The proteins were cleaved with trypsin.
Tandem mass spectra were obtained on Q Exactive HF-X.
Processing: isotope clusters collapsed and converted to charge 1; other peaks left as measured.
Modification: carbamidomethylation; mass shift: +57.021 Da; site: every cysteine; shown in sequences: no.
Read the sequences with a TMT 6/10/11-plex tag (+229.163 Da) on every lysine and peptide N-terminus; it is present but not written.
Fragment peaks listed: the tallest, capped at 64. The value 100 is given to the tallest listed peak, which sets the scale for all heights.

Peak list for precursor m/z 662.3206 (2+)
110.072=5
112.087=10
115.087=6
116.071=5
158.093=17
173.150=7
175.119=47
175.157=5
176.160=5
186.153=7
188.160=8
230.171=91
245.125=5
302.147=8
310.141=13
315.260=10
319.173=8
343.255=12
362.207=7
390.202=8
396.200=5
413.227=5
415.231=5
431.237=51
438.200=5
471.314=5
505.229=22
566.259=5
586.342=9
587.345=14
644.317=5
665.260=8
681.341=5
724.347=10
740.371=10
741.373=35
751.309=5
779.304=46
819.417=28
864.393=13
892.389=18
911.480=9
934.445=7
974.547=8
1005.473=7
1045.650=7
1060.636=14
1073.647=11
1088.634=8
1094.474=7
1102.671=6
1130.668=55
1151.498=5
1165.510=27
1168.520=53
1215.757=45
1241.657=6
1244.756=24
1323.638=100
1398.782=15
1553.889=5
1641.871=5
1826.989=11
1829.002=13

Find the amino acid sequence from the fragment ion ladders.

The precursor, m/z 662.3206 with charge state 2+, has neutral mass 1322.627 Da.

Start at 19.018 (water plus a proton) and follow the y series from the C-terminus:
y1 175.119: +156.101 = R
y3 319.173: +144.054 = a gap that could be G + S
y? 819.417: +500.244 = an unresolved gap
y? 934.445: +115.028 = D
Step from the final y ion to the whole peptide (MH+): 389.19 = C(+57.02) with the terminal +229.16

From a start of one proton (1.007), the b ions read from the N-terminal end:
b1 390.202: +389.195 = C(+57.02) with the terminal +229.16
b2 505.229: +115.027 = D
b3 665.260: +160.031 = C(+57.02)
b4 779.304: +114.044 = N
b5 892.389: +113.085 = L/I
b6 1005.473: +113.084 = L/I
From the end of the b ladder to the whole peptide (MH+, less water): 300.15 = an unresolved gap

What the steps support is CDCNLL<144.054>R; they leave the rest open. L stands for leucine or isoleucine, which have the same mass.

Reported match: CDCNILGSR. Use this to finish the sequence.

144.054: GS, 144.053 by calculation
Calculated mass 1322.627 Da; observed 1322.627 Da.

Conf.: almost certain, 99%
Fragment assignments: 112.087 is imm. R-17, 158.093 is y(1)-17, 175.119 is y(1), 230.171 is intact tag, 245.125 is y(2)-17, 302.147 is y(3)-17, 319.173 is y(3), 362.207 is a(1), 390.202 is b(1), 415.231 is y(4)-17, 505.229 is b(2), 665.260 is b(3), 751.309 is a(4), 779.304 is b(4), 819.417 is y(7), 864.393 is a(5), 892.389 is b(5), 934.445 is y(8), 1005.473 is b(6), 1323.638 is prec